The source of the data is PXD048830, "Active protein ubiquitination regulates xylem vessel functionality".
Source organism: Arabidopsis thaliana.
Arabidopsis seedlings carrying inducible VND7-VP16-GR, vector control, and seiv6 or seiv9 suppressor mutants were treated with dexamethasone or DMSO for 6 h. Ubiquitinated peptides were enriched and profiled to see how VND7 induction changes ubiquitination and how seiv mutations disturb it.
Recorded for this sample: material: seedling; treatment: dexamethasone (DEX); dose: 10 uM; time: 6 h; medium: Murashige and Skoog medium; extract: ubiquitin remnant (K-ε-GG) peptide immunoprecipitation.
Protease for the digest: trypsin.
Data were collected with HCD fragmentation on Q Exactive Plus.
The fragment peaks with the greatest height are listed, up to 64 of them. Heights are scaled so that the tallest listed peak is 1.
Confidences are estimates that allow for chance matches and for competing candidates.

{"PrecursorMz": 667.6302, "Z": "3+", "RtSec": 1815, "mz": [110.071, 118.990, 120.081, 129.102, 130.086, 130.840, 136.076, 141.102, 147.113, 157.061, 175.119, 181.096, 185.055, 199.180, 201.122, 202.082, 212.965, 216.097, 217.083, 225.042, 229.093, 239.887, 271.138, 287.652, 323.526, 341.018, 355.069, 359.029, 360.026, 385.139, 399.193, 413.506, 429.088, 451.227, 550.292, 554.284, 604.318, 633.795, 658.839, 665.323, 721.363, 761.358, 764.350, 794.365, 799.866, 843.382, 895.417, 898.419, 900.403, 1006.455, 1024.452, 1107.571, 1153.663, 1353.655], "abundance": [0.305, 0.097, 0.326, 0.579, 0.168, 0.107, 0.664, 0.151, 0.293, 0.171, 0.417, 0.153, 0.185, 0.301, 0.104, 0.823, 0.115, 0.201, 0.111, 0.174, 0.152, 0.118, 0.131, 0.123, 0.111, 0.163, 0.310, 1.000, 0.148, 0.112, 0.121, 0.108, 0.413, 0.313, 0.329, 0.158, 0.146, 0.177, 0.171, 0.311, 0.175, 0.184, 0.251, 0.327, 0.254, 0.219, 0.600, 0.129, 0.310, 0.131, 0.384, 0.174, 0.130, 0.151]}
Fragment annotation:
- b2, 202.082
- y7, 895.417
- y1, 175.119
- y8, 1024.452
- y4, 550.292
- y6, 794.365
- imm F, 120.081
- y3, 451.227
- y5, 665.323
- y15(2+), 900.403
- y13(2+), 799.866
- y12(2+), 764.350
- y14(2+), 843.382
- b2-17, 185.055
- y9(2+), 633.795
- int(NN), 229.093
- y8-18, 1006.455
- b4-18, 385.139
Likeliest peptide: SNNSASSSK[+114.0429]ETEDVFER - 0.99
Formula: C79H125N25O36
Intensity explained: 42%
Cleavages seen: 12 of 16
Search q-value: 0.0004